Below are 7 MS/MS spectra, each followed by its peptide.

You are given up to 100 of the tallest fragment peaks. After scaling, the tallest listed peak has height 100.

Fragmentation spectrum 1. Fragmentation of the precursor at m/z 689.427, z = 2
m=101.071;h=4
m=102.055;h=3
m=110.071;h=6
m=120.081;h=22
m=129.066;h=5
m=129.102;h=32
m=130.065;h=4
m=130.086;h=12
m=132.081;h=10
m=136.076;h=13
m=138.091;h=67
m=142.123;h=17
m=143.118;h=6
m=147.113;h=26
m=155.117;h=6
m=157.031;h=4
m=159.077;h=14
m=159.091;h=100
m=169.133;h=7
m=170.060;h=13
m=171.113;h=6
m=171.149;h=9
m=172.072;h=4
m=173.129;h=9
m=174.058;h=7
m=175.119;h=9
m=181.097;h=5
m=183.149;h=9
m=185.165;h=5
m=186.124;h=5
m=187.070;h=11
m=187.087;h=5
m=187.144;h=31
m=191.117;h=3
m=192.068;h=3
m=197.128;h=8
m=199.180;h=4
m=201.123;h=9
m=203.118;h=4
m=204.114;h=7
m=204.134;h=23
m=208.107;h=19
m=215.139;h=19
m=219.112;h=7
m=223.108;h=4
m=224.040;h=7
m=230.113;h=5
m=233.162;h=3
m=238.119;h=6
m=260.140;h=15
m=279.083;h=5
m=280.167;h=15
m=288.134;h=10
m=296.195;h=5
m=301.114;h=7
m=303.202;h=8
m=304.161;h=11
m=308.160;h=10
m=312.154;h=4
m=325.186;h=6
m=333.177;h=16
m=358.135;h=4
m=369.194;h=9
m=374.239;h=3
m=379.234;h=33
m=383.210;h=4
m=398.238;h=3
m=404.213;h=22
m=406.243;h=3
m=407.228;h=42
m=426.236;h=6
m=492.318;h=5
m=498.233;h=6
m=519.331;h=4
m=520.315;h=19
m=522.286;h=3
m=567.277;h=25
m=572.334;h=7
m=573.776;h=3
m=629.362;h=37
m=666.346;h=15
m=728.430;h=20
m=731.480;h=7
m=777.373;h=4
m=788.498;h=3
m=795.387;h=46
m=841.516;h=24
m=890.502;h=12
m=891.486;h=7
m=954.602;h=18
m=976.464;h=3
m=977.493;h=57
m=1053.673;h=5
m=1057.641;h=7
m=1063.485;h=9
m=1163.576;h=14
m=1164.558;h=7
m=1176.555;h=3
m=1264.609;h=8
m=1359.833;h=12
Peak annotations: 147.113 = y1; 204.134 = y2; 303.202 = y3; 374.239 = y4; 572.334 = y6; 629.362 = y7; 728.430 = y8; 841.516 = y9; 954.602 = y10; 1053.673 = y11; 325.186 = b3; 129.102 = y1-H2O; 130.086 = y1-NH3; 186.124 = y2-H2O; 208.107 = b2-H2O; 308.160 = b3-NH3; 406.243 = b4-H2O; 407.228 = b4-NH3; 519.331 = b5-H2O; 520.315 = b5-NH3; 731.480 = b7-H2O; 788.498 = b8-H2O; 1057.641 = b11-H2O; 101.071 = a1; 296.195 = internal-PVV; 426.236 = internal-PTAVG
Top candidate: QPVVILVGPTAVGK
Estimated confidence: 99%
Calculated monoisotopic mass: 1376.8391 Da | Residues the ladder does not order: Q1-V3, P9-T10

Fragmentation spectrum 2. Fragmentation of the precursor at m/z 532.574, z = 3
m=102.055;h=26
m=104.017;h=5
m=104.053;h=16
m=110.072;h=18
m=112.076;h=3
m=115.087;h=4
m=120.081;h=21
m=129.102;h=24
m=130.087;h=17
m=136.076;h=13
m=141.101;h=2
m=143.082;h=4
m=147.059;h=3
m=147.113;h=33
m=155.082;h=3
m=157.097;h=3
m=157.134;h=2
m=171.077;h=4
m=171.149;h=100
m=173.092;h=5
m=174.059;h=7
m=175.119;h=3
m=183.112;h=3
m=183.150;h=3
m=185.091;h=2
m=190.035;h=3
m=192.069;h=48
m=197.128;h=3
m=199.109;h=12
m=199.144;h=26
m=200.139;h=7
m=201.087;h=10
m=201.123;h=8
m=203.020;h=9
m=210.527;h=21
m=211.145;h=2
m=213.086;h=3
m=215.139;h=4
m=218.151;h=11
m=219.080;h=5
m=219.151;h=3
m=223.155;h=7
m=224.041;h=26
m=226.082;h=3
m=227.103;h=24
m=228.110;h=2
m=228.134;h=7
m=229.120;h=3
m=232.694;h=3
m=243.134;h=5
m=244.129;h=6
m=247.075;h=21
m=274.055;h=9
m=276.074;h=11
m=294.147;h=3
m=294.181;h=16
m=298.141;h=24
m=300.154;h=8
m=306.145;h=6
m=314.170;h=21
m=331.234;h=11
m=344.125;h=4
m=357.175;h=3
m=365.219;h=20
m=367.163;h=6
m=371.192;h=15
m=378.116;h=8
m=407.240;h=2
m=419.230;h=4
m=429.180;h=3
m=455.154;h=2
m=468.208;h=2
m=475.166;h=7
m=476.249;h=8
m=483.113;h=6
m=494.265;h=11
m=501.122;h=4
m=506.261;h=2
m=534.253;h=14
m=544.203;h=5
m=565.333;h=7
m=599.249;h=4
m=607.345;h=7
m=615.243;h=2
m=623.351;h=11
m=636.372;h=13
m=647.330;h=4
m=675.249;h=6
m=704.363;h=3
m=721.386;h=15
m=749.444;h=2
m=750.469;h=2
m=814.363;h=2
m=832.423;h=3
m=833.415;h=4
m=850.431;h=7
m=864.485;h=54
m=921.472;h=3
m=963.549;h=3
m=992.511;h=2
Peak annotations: 147.113 = y1; 294.181 = y2; 365.219 = y3; 183.112 = y3++; 494.265 = y4; 607.345 = y5; 721.386 = y6; 850.431 = y7; 921.472 = y8; 992.511 = y9; 247.075 = b2; 378.116 = b3; 475.166 = b4; 675.249 = b6; 129.102 = y1-H2O; 130.087 = y1-NH3; 476.249 = y4-H2O; 704.363 = y6-NH3; 832.423 = y7-H2O; 219.080 = a2; 298.141 = internal-PEA; 314.170 = internal-LEA; 344.125 = internal-DMP; 357.175 = internal-ENL; 429.180 = internal-MPEA; 102.055 = E immonium; 104.053 = M immonium; 120.081 = F immonium
Top candidate: MDMPEAAENLEAFK
Estimated confidence: 99%
Calculated monoisotopic mass: 1594.7007 Da | Residues the ladder does not order: M1-D2

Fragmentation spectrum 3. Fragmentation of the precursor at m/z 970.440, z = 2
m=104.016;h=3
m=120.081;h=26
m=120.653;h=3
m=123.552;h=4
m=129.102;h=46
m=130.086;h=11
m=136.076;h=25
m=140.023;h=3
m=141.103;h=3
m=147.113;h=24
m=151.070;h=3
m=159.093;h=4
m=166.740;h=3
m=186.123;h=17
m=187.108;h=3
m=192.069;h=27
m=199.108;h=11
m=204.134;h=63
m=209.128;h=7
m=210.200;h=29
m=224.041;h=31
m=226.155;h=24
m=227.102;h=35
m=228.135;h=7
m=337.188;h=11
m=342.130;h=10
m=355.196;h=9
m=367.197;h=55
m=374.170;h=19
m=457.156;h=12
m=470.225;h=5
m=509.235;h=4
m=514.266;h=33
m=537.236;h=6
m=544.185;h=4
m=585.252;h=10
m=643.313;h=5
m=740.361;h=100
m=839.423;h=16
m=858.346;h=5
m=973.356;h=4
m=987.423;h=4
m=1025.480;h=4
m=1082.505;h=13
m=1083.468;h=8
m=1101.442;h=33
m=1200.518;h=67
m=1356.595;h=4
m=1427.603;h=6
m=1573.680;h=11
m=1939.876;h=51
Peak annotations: 147.113 = y1; 204.134 = y2; 367.197 = y3; 514.266 = y4; 643.313 = y5; 740.361 = y6; 839.423 = y7; 1082.505 = y10; 226.155 = b2; 355.196 = b3; 470.225 = b4; 585.252 = b5; 1101.442 = b10; 1200.518 = b11; 1573.680 = b14; 129.102 = y1-H2O; 130.086 = y1-NH3; 186.123 = y2-H2O; 187.108 = y2-NH3; 209.128 = b2-NH3; 337.188 = b3-H2O; 1939.876 = precursor; 199.108 = internal-PE-CO; 227.102 = internal-PE; 342.130 = internal-PED; 374.170 = internal-PEF; 457.156 = internal-PEDD; 537.236 = internal-PEFY; 544.185 = internal-PEDDS; 120.081 = F immonium; 136.076 = Y immonium; 159.093 = W immonium
Top candidate: KPEDDSWGADVPEFYGK
Estimated confidence: 99%
Calculated monoisotopic mass: 1938.8636 Da | Residues the ladder does not order: K1-P2, S6-W7, G8-D10

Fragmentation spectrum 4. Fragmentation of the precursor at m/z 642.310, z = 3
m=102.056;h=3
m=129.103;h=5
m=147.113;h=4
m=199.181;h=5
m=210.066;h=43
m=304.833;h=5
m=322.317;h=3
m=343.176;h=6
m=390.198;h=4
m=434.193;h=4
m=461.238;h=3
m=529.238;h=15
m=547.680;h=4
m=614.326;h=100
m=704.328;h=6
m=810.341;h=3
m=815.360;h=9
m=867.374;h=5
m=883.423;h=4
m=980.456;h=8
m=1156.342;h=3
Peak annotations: 147.113 = y1; 390.198 = y4; 461.238 = y5; 704.328 = y7; 867.374 = b7; 434.193 = b7++; 980.456 = b8; 129.103 = y1-H2O; 815.360 = y8-NH3; 102.056 = E immonium
Top candidate: AHHYQTELIQNEAGGEK
Estimated confidence: 90%
Calculated monoisotopic mass: 1923.9075 Da | Residues the ladder does not order: A1-E7, I9-Q10, N11-E12, G14-E16

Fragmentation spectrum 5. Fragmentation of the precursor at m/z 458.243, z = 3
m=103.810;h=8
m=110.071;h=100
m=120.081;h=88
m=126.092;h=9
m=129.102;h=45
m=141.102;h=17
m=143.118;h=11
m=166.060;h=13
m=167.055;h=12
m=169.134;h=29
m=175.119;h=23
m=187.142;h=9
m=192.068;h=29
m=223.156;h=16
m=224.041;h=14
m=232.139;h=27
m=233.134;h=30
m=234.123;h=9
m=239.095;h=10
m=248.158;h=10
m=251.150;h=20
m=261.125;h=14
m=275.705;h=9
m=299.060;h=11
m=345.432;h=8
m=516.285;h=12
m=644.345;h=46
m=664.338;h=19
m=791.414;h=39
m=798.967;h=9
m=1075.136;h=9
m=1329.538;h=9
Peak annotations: 175.119 = y1; 232.139 = y2; 516.285 = y5; 644.345 = y7; 791.414 = y8; 261.125 = b2; 233.134 = a2; 223.156 = internal-LH-CO; 251.150 = internal-LH; 110.071 = H immonium; 120.081 = F immonium
Top candidate: M(ox)IALHFGAGNIGR
Estimated confidence: 99%
Calculated monoisotopic mass: 1371.7081 Da | Residues the ladder does not order: M1-I2, A3-H5, G7-A8, G9-I11

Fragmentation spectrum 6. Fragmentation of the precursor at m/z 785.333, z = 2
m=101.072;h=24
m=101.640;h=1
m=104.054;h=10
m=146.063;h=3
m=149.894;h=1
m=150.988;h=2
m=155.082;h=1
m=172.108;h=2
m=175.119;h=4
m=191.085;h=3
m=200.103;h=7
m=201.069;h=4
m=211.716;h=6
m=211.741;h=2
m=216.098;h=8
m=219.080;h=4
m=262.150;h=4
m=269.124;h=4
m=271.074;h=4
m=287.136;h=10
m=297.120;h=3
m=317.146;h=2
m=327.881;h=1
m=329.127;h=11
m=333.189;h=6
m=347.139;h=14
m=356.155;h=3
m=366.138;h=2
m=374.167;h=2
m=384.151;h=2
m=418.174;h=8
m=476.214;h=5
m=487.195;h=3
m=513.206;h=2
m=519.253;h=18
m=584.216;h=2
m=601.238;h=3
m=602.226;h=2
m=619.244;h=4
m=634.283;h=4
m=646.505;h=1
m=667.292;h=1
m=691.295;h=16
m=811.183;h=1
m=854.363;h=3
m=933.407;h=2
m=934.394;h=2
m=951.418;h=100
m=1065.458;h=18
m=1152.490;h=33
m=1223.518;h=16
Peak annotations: 175.119 = y1; 262.150 = y2; 333.189 = y3; 519.253 = y5; 634.283 = y6; 691.295 = y7; 854.363 = y8; 951.418 = y9; 476.214 = y9++; 1065.458 = y10; 1152.490 = y11; 1223.518 = y12; 219.080 = b2; 347.139 = b3; 418.174 = b4; 619.244 = b6; 933.407 = y9-H2O; 934.394 = y9-NH3; 667.292 = y13-H2O++; 201.069 = b2-H2O; 329.127 = b3-H2O; 487.195 = b5-H2O; 601.238 = b6-H2O; 602.226 = b6-NH3; 191.085 = a2; 172.108 = internal-QA-CO; 200.103 = internal-QA; 216.098 = internal-SQ; 269.124 = internal-SQA-H2O; 287.136 = internal-SQA; 374.167 = internal-SQAS; 101.072 = Q immonium; 104.054 = M immonium
Top candidate: MSQASNPYGDGEASR
Estimated confidence: 99%
Calculated monoisotopic mass: 1568.6525 Da | Residues the ladder does not order: M1-S2, G11-E12

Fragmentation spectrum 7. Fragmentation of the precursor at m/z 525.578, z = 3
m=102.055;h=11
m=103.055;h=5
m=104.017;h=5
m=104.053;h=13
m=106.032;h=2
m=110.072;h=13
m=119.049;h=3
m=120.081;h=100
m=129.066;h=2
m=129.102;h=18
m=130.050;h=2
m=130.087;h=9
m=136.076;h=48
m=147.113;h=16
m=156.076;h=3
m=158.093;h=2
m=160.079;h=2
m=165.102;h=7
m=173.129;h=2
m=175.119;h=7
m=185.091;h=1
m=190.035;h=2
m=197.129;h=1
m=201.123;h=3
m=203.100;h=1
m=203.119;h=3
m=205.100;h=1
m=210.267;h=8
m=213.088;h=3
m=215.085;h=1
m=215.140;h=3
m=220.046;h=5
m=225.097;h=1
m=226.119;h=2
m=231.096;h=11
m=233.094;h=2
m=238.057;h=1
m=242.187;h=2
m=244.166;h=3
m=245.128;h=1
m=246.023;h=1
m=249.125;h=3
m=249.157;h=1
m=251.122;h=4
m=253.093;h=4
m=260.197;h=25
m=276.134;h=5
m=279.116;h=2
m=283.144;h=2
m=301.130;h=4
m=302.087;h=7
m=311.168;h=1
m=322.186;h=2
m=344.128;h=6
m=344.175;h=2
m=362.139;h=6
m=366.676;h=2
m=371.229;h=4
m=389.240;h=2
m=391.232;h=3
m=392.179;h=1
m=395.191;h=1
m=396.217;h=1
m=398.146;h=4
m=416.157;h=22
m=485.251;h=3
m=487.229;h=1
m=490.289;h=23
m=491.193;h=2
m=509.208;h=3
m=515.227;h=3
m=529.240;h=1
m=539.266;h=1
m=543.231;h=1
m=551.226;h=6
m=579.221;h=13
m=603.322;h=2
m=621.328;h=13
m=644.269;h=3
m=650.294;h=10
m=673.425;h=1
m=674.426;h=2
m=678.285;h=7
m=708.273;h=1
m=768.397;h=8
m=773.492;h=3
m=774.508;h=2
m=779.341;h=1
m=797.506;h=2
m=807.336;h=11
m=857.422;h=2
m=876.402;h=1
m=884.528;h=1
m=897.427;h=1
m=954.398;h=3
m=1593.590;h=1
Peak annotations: 147.113 = y1; 260.197 = y2; 389.240 = y3; 490.289 = y4; 621.328 = y5; 311.168 = y5++; 768.397 = y6; 416.157 = b3; 579.221 = b4; 678.285 = b5; 807.336 = b6; 954.398 = b7; 129.102 = y1-H2O; 130.087 = y1-NH3; 242.187 = y2-H2O; 371.229 = y3-H2O; 603.322 = y5-H2O; 398.146 = b3-H2O; 551.226 = a4; 650.294 = a5; 779.341 = a6; 205.100 = internal-MT-CO; 213.088 = internal-TE-H2O; 215.085 = internal-MT-H2O; 225.097 = internal-DH-CO; 231.096 = internal-TE; 233.094 = internal-MT; 251.122 = internal-FM-CO; 253.093 = internal-DH; 279.116 = internal-FM; 301.130 = internal-HY; 344.128 = internal-MTE-H2O; 362.139 = internal-MTE; 509.208 = internal-EFMT; 515.227 = internal-DHYV; 529.240 = internal-HYVE; 102.055 = E immonium; 104.053 = M immonium; 110.072 = H immonium; 120.081 = F immonium; 136.076 = Y immonium
Top candidate: YDHYVEFMTEIK
Estimated confidence: 99%
Calculated monoisotopic mass: 1573.7123 Da | Residues the ladder does not order: Y1-H3

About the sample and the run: This one is from Bacillus subtilis subsp. subtilis str. 168. Proteins were cut into peptides with trypsin. The mass spectrometer was Q Exactive.